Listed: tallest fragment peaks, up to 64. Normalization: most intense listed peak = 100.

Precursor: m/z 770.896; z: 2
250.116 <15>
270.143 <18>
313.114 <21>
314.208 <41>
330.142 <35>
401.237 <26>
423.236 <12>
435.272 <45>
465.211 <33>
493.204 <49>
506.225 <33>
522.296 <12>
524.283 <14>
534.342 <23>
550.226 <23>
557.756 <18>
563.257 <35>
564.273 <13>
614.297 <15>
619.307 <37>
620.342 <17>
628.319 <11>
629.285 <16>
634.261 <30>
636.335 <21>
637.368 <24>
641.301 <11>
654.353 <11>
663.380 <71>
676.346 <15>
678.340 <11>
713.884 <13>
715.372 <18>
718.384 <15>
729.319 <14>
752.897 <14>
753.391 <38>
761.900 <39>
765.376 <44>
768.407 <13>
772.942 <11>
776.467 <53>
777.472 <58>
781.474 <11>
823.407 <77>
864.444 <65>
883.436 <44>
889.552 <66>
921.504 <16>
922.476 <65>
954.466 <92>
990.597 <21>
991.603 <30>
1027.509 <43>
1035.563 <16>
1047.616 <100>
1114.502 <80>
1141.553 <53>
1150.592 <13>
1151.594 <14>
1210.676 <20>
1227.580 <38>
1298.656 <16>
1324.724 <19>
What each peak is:
b3: 314.21
y3: 423.24
y4: 524.28
y9²⁺: 557.76
y10²⁺: 614.30
y5-NH3: 620.34
y5: 637.37
y6: 768.41
y7: 883.44
y8: 954.47
y9: 1114.50
y10: 1227.58
Likeliest peptide: SLLLC(cam)ADMLTFTR - very strong, 99%
Mods: carbamidomethylation on C5; Chemical formula: C67H113N17O20S2; Monoisotopic mass: 1539.7789 Da; Cleavages seen: 8 of 12; Order not shown by the fragments: S1-L3, F11-R13
Likely co-fragmented peptide: TNNYGTLIEVFIR (2+), giving b3 330.14, y3 435.27, b4 493.20, y4 534.34, b5 550.23, y5 663.38, y6 776.47, y7 889.55, y8 990.60, y9 1047.62, y10 1210.68, y11 1324.72

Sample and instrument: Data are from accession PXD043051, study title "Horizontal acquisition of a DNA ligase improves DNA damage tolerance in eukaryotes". Sample from Adineta vaga. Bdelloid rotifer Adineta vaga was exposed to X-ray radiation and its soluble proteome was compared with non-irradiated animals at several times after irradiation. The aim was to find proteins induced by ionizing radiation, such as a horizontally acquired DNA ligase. Experimental condition: material: whole animal soluble protein extract. Protease: trypsin. Spectra from timsTOF Pro.